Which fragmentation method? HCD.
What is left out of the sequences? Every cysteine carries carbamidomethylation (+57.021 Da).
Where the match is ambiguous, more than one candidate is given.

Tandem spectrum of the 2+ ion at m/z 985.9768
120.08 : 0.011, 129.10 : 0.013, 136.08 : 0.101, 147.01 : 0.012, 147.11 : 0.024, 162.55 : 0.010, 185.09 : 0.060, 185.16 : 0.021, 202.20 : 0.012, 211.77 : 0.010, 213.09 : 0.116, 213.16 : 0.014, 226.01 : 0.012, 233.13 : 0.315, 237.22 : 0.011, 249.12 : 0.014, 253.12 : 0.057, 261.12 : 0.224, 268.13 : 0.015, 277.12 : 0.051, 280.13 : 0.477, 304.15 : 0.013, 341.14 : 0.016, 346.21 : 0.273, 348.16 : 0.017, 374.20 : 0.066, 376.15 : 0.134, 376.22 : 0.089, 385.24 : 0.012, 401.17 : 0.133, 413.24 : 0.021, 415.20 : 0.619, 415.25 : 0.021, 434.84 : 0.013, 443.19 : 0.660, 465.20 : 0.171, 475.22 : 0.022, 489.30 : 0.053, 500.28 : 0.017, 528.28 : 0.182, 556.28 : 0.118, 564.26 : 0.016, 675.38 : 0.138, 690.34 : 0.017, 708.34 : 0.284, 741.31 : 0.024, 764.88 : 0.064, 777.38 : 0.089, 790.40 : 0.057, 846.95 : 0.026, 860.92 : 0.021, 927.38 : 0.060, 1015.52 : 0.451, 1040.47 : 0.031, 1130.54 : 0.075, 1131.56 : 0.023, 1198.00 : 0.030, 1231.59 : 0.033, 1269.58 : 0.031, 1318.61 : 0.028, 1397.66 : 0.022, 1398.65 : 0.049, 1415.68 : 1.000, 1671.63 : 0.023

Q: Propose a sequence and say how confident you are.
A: (pyro)-QAPYIPSTDPQDWLTQK
Probability: 0.99
Next best: none close

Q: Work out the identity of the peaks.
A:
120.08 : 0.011 none, 129.10 : 0.013 y1-H2O, 136.08 : 0.101 immonium Y, 147.01 : 0.012 none, 147.11 : 0.024 y1, 162.55 : 0.010 none, 185.09 : 0.060 internal PS, 185.16 : 0.021 none, 202.20 : 0.012 none, 211.77 : 0.010 none, 213.09 : 0.116 internal DP, 213.16 : 0.014 none, 226.01 : 0.012 none, 233.13 : 0.315 internal PY-CO, 237.22 : 0.011 none, 249.12 : 0.014 none, 253.12 : 0.057 none, 261.12 : 0.224 internal PY, 268.13 : 0.015 none, 277.12 : 0.051 none, 280.13 : 0.477 b3, 304.15 : 0.013 none, 341.14 : 0.016 none, 346.21 : 0.273 none, 348.16 : 0.017 none, 374.20 : 0.066 internal PYI, 376.15 : 0.134 none, 376.22 : 0.089 y3, 385.24 : 0.012 none, 401.17 : 0.133 internal PSTD, 413.24 : 0.021 none, 415.20 : 0.619 a4, 415.25 : 0.021 none, 434.84 : 0.013 none, 443.19 : 0.660 b4, 465.20 : 0.171 none, 475.22 : 0.022 none, 489.30 : 0.053 y4, 500.28 : 0.017 none, 528.28 : 0.182 a5, 556.28 : 0.118 b5, 564.26 : 0.016 none, 675.38 : 0.138 y5, 690.34 : 0.017 none, 708.34 : 0.284 y12++, 741.31 : 0.024 none, 764.88 : 0.064 y13++, 777.38 : 0.089 none, 790.40 : 0.057 y6, 846.95 : 0.026 none, 860.92 : 0.021 none, 927.38 : 0.060 none, 1015.52 : 0.451 y8, 1040.47 : 0.031 none, 1130.54 : 0.075 y9, 1131.56 : 0.023 none, 1198.00 : 0.030 none, 1231.59 : 0.033 y10, 1269.58 : 0.031 none, 1318.61 : 0.028 y11, 1397.66 : 0.022 y12-H2O, 1398.65 : 0.049 y12-NH3, 1415.68 : 1.000 y12, 1671.63 : 0.023 none